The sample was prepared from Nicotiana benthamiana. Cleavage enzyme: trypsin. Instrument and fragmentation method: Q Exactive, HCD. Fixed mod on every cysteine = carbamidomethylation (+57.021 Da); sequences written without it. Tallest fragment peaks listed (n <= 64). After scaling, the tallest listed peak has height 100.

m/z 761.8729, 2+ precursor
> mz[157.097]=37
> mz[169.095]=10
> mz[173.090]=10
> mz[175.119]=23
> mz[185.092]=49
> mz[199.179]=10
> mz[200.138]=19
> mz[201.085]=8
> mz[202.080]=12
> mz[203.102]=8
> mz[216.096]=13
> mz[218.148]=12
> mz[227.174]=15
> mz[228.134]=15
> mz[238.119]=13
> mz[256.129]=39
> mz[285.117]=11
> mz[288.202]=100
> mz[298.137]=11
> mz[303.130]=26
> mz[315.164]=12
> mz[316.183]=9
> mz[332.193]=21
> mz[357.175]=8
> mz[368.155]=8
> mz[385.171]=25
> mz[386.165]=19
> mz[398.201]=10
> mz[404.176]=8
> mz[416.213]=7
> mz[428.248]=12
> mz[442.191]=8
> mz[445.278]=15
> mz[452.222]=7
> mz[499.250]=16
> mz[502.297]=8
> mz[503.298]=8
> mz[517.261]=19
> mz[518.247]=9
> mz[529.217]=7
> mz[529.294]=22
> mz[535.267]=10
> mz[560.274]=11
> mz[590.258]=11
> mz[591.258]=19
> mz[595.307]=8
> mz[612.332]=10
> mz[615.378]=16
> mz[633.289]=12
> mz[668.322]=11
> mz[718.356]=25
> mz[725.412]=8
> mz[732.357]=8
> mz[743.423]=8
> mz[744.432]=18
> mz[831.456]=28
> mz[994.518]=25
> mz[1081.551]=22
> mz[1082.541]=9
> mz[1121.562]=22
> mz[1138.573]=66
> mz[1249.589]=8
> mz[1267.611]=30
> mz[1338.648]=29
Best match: no confident match
Measured neutral mass: 1521.731 Da